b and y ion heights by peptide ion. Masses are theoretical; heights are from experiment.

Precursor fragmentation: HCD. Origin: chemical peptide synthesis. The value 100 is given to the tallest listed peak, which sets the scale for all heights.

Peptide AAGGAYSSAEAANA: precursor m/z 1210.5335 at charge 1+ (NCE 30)
204.10 11 y2+
257.12 71 b4+
275.14 14 y3+
328.16 100 b5+
346.17 15 y4+
491.22 92 b6+
578.26 47 b7+
665.29 38 b8+
720.32 21 y8+
736.33 42 b9+
865.37 89 b10+
936.41 83 b11+
1007.44 23 b12+

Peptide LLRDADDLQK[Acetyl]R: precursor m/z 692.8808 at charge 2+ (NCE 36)
175.12 39 y1+
227.18 10 b2+
345.22 9 y2+
383.28 13 b3+
400.20 3 b7++
473.28 7 y3+
498.30 15 b4+
569.34 6 b5+
579.80 10 y9++
586.37 100 y4+
636.34 5 y10++
684.37 74 b6+
701.39 59 y5+
799.39 92 b7+
816.42 15 y6+
887.46 29 y7+
912.48 17 b8+
1002.49 40 y8+
1040.54 29 b9+
1210.64 8 b10+

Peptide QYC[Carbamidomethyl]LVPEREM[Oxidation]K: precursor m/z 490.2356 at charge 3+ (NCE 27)
147.11 3 y1+
290.15 1 y4++
292.13 6 b2+
294.15 7 y2+
403.20 100 y6++
452.16 3 b3+
452.73 41 y7++
509.27 20 y8++
565.24 2 b4+
589.29 37 y9++
670.82 5 y10++
708.33 3 y5+
805.39 51 y6+
904.46 5 y7+
1017.54 1 y8+

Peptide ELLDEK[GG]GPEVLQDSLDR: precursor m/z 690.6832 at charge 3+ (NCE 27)
175.12 22 y1+
243.13 46 b2+
290.15 8 y2+
356.22 9 b3+
367.18 5 y6++
423.72 15 y7++
471.24 12 b4+
490.26 36 y4+
586.30 18 y10++
600.29 14 b5+
605.29 72 y5+
612.81 7 b10++
614.81 7 y11++
733.35 100 y6+
735.88 26 y12++
800.40 9 y13++
842.43 17 b6+
846.43 63 y7+
857.92 28 y14++
914.46 51 y15++
945.50 23 y8+
1125.54 11 b9+
1171.60 16 y10+
1224.61 11 b10+
1228.62 22 y11+

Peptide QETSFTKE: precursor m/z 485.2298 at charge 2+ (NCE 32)
148.06 50 y1+
258.11 18 b2+
276.16 100 y2+
356.68 6 y6++
377.20 70 y3+
411.70 11 b7++
524.27 57 y4+
611.30 62 y5+
712.35 59 y6+
841.39 8 y7+

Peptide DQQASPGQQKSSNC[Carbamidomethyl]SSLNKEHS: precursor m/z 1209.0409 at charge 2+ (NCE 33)
243.11 52 y2+
244.09 25 b2+
372.15 73 y3+
443.19 46 b4+
500.25 29 y4+
530.22 16 b5+
614.29 25 y5+
812.35 9 b8+
901.44 13 y8+
944.43 100 y17++
987.95 33 y18++
1023.47 10 y19++
1061.47 14 y9+
1151.53 13 y21++
1156.52 16 b21++
1349.58 18 y12+

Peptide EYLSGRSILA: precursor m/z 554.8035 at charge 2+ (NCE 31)
203.14 19 y2+
293.11 27 b2+
406.20 3 b3+
616.38 26 y6+
703.41 100 y7+
793.38 8 b7+
816.49 86 y8+
906.47 19 b8+
979.56 3 y9+
1019.55 3 b9+